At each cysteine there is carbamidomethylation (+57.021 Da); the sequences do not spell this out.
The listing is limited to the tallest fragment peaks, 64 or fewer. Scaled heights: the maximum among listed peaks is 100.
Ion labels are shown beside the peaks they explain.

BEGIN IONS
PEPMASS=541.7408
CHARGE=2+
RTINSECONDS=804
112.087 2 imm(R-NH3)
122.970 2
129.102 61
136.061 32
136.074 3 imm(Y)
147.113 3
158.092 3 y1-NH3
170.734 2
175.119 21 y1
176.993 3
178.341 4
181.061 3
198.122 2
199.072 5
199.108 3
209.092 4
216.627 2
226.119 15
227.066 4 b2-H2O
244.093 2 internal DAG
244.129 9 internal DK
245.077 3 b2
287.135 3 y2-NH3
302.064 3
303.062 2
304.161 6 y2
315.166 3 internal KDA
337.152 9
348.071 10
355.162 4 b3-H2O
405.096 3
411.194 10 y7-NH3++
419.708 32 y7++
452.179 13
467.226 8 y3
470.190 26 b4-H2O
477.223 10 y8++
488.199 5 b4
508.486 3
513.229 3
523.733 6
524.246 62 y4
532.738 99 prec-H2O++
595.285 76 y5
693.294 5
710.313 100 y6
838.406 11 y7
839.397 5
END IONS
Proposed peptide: EDKDAGYER (99%)
Precursor neutral mass: 1081.467 Da | Order not shown by the fragments: none

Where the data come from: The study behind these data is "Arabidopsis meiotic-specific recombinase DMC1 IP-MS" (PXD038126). The sample originates from Arabidopsis thaliana. Conditions of this sample: treatment: anti-FLAG immunoprecipitation. Proteolysis: trypsin. How were the spectra acquired? On Orbitrap Fusion Lumos, using HCD.